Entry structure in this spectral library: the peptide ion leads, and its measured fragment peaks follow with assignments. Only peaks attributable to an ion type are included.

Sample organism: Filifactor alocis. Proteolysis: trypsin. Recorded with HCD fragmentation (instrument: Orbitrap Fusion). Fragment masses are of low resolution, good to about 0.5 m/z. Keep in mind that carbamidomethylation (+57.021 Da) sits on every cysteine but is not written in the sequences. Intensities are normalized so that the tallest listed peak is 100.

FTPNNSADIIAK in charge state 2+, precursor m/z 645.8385
BEGIN PEAKS
147.03 = 4 = y1
218.15 = 11 = y2
221.06 = 19 = a2
248.98 = 10 = b2
331.19 = 5 = y3
444.25 = 6 = y4
512.74 = 6 = y10-H2O^2+
521.87 = 100 = y10^2+
559.31 = 3 = y5
630.38 = 5 = y6
717.32 = 5 = y7
831.35 = 16 = y8
832.36 = 4 = y8 M+1
945.33 = 11 = y9
946.42 = 8 = y9 M+1
1042.50 = 28 = y10
1043.44 = 10 = y10 M+1
END PEAKS
How sure: very strong

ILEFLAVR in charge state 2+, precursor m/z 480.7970
BEGIN PEAKS
175.07 = 7 = y1
199.12 = 57 = a2
227.10 = 22 = b2
345.26 = 12 = y3
356.07 = 6 = b3
458.21 = 17 = y4
459.36 = 2 = y4 M+1
605.39 = 43 = y5
606.38 = 7 = y5 M+1
716.40 = 7 = y6-H2O
734.33 = 100 = y6
735.30 = 36 = y6 M+1
847.43 = 26 = y7
848.45 = 13 = y7 M+1
END PEAKS
How sure: very strong

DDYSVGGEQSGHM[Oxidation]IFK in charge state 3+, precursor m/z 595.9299
BEGIN PEAKS
147.07 = 26 = y1
202.99 = 30 = a2
231.02 = 35 = b2
294.15 = 18 = y2
463.11 = 29 = b4-H2O
482.34 = 12 = y8^2+
575.33 = 16 = y10^2+
604.01 = 100 = y11^2+
653.40 = 22 = y12^2+
666.28 = 19 = a7
696.72 = 39 = y13^2+
748.38 = 16 = y6
778.50 = 17 = y14^2+
835.25 = 24 = y7
1206.52 = 10 = y11
END PEAKS
How sure: very strong

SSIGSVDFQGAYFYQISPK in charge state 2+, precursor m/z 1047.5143
BEGIN PEAKS
226.04 = 12 = y2-H2O
244.09 = 27 = y2
331.12 = 32 = y3
444.26 = 15 = y4
513.16 = 13 = b6-H2O
559.09 = 9 = y9^2+
572.16 = 8 = y5
646.29 = 17 = b7
735.37 = 14 = y6
765.40 = 8 = a8
882.52 = 18 = y7
1116.56 = 18 = y9
1117.42 = 9 = y9 M+1
1173.47 = 100 = y10
1174.43 = 52 = y10 M+1
1284.65 = 10 = y11-NH3
1285.56 = 7 = y11-NH3 M+1
1301.54 = 35 = y11
1302.55 = 30 = y11 M+1
1448.57 = 26 = y12
1449.59 = 26 = y12 M+1
1563.61 = 31 = y13
1564.65 = 29 = y13 M+1
1662.68 = 8 = y14
1663.69 = 9 = y14 M+1
END PEAKS
How sure: very strong

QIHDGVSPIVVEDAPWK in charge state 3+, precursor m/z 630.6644
BEGIN PEAKS
369.11 = 19 = b7^2+
408.71 = 56 = b8-H2O^2+
417.63 = 60 = b8^2+
430.18 = 36 = y3
474.15 = 28 = b9^2+
501.04 = 32 = y4
523.63 = 48 = b10^2+
616.37 = 18 = y5
633.26 = 17 = b6-NH3
719.35 = 37 = b7-H2O
737.28 = 19 = b7
745.36 = 46 = y6
834.40 = 21 = b8
844.36 = 100 = y7
845.40 = 31 = y7 M+1
943.32 = 71 = y8
944.43 = 28 = y8 M+1
947.42 = 56 = b9
948.32 = 33 = b9 M+1
END PEAKS
How sure: very strong